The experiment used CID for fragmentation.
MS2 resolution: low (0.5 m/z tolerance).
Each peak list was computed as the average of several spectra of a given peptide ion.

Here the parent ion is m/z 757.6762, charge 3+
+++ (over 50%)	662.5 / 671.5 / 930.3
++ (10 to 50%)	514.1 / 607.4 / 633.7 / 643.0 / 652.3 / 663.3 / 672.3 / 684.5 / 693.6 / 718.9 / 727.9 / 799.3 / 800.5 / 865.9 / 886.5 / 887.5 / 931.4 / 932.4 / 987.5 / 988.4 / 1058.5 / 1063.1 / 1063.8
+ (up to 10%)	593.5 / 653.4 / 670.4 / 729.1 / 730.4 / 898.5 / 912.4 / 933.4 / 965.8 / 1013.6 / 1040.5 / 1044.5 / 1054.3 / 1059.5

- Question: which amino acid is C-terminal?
  That is lysine (K).

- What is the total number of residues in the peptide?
  The peptide is 19 residues long.

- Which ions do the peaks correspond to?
  671.5 y11++ | 930.3 b8+ | 662.5 y11-H2O++ | 931.4 b8+ iso1 | 987.5 y8+ | 643.0 b11++ | 1063.1 b18++ | 886.5 y7+ | 799.3 y6+ | 727.9 b13-H2O++ | 607.4 b10++ | 693.6 b12++ | 988.4 y8+ iso1 | 1058.5 y9+ | 652.3 y5+ | 684.5 b12-H2O++ | 887.5 y7+ iso1 | 514.1 b9++ | 1059.5 y9+ iso1 | 912.4 b8-H2O+ | 1040.5 y9-H2O+ | 1013.6 b17++ | 653.4 y5+ iso1

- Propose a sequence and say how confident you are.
  #1 WHGDSSPYPWATSFNEYVK (confidence 0.99)

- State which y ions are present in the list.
  y5, y6, y7, y8, y9 and y11.

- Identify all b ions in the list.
  b8, b9, b10, b11, b12, b17 and b18.